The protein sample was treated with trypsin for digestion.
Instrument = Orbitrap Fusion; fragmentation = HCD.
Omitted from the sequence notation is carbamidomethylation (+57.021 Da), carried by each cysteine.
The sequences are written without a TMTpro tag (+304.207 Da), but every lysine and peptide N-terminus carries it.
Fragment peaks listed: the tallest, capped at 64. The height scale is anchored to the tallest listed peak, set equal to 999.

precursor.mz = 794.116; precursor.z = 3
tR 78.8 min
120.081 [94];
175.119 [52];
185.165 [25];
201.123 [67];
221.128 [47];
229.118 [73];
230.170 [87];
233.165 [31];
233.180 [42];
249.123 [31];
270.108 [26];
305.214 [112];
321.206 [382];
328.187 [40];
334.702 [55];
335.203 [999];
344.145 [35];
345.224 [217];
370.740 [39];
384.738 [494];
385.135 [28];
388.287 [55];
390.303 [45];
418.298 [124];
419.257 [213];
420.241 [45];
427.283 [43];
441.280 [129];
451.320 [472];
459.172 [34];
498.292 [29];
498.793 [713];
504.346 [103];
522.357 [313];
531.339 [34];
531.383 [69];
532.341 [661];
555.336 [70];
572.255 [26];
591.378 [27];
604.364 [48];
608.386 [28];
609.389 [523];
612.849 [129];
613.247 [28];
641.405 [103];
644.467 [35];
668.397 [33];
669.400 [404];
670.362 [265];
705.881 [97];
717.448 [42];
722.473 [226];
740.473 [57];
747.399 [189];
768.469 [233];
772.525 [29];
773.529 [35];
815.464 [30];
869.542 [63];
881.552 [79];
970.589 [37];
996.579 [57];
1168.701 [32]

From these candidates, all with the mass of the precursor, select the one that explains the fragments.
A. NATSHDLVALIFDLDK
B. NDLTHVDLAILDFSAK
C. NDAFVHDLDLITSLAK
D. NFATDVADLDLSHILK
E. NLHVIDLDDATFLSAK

NLHVIDLDDATFLSAK, listed as E. b and y ion matches: 3 for A, 5 for B, 4 for C, 2 for D and 20 for E.

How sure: almost certain
Peak assignments:
335.203 → b3^2
498.793 → b6^2
532.341 → b2
609.389 → y3
384.738 → b4^2
451.320 → y1
669.400 → b3
522.357 → y2
670.362 → b9^2
768.469 → b4
722.473 → y4
419.257 → b1
747.399 → b11-H2O^2
441.280 → b5^2
612.849 → b8^2
305.214 → intact tag
504.346 → a2
641.405 → a3
705.881 → b10^2
120.081 → imm. F
881.552 → b5
229.118 → int(ID)
555.336 → b7^2
201.123 → int(LS)
869.542 → y5
996.579 → b6
740.473 → a4
221.128 → int(TF-CO)
328.187 → int(VID)
970.589 → y6
344.145 → int(DLD)
459.172 → int(DLDD)
249.123 → int(TF)
591.378 → y3-H2O